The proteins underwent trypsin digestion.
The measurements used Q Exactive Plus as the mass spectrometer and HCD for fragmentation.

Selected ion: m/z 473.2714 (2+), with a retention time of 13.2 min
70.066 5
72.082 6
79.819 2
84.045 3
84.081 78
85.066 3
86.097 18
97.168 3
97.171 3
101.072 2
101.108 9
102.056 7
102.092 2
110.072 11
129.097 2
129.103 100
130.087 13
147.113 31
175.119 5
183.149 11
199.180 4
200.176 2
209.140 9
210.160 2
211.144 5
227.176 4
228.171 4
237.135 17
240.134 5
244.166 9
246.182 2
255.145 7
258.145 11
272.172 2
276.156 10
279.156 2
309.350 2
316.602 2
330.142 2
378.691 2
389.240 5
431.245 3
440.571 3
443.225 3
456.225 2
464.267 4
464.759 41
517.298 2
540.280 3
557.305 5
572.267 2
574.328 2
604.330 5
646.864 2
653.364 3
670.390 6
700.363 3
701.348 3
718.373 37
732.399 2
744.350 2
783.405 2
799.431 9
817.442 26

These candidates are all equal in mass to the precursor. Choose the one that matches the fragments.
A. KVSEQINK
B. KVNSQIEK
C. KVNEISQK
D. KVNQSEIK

Pick B, KVNSQIEK. Matched ions (b and y): 5 for A, 12 for B, 6 for C and 9 for D.

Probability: 0.99
Peaks accounted for: y1-H2O 129.103, imm(K-NH3) 84.081, precursor-NH3(2+) 464.759, y6 718.373, y1 147.113, y7 817.442, imm(L/I) 86.097, y1-NH3 130.087, y2-H2O 258.145, y2 276.156, a1 101.108, b7 799.431, imm(E) 102.056, b6 670.390, imm(V) 72.082, b5 557.305, y3 389.240, y5 604.330, b2-NH3 211.144, b2 228.171, precursor-H2O(2+) 464.267, internal-NSQI 443.225, imm(E-H2O) 84.045, b6-NH3 653.364, b5-NH3 540.280, y6-NH3 701.348, y6-H2O 700.363, b5(2+) 279.156, a2 200.176, y4 517.298, b2-H2O 210.160, imm(Q) 101.072, internal-NSQ 330.142